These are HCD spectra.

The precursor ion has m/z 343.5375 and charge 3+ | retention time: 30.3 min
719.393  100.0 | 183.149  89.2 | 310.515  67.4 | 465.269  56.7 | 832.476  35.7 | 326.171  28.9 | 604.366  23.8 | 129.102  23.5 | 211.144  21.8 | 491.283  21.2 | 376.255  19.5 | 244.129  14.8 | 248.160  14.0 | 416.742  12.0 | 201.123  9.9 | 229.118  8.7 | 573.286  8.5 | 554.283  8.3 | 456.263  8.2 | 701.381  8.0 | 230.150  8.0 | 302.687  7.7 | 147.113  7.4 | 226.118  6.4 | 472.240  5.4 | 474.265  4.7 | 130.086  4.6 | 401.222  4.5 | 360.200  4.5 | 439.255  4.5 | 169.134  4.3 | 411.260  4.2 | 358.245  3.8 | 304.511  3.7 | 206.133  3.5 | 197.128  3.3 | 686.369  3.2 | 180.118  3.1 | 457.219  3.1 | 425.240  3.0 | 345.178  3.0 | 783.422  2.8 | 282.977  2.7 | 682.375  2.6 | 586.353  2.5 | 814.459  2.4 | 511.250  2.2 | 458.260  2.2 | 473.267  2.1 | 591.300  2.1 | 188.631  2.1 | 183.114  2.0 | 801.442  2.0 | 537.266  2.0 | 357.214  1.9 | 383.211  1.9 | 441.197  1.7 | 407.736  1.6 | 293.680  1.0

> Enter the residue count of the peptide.
Number of residues: 9.

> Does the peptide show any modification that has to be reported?
No.

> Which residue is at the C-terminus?
K = lysine.

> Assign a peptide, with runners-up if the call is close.
#1 VPIDIDKTK: 0.99

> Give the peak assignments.
ion	m/z
y1-H2O+	129.102
y1-NH3+	130.086
y1+	147.113
a2+	169.134
y3-NH3++	180.118
int. PI-CO	183.149
y3++	188.631
b2+	197.128
int. ID-CO	201.123
int. PI	211.144
int. ID	229.118
y2-H2O+	230.150
int. DK	244.129
y2+	248.160
y5-H2O++	293.680
y5++	302.687
y8+++	310.515
int. PID	326.171
int. DKT	345.178
int. IDK	357.214
y3-H2O+	358.245
y6++	360.200
y3+	376.255
y7-H2O++	407.736
y7++	416.742
b4+	425.240
int. PIDI	439.255
y8-H2O++	456.263
int. IDKT	458.260
y8++	465.269
int. DIDK	472.240
y4-H2O+	473.267
y4+	491.283
int. PIDID	554.283
y5-H2O+	586.353
y5+	604.366
int. PIDIDK	682.375
y6-H2O+	701.381
y6+	719.393
y7-H2O+	814.459
y7+	832.476